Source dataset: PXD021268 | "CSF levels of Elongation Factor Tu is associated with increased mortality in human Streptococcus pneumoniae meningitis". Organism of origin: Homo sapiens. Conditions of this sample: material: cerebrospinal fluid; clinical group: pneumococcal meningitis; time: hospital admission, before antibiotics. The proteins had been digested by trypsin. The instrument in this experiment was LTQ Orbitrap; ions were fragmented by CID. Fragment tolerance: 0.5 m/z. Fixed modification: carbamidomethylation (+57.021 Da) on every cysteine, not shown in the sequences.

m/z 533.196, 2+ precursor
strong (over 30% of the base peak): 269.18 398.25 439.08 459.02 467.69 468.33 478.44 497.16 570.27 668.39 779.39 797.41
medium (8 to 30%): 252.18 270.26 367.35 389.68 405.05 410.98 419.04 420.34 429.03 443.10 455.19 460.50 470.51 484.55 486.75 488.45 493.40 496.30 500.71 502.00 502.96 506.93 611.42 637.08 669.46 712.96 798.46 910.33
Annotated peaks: 367.35 -> y4+, 496.30 -> y5+ +E, 611.42 -> y6+ +D, 668.39 -> y7+ +G, 797.41 -> y8+ +E, 467.69 -> y9++ +H, 269.18 -> b2+ +MH, 398.25 -> b3+ +E, 455.19 -> b4+ +G, 570.27 -> b5+ +D, 910.33 -> b9+, 669.46 -> y7+ isotope, 798.46 -> y8+ isotope
Proposed sequence: MHEGDEGPGH - 0.90
Mods: none; Share of listed intensity explained: 49%; Cleavages seen: 7 of 9; Source protein: Protein S100-A9 (S100A9, P06702); Residues: 94-103; Protein's organism: Homo sapiens; Observed mass: 1064.377 Da; Order not fixed by the main ion series: G7-G9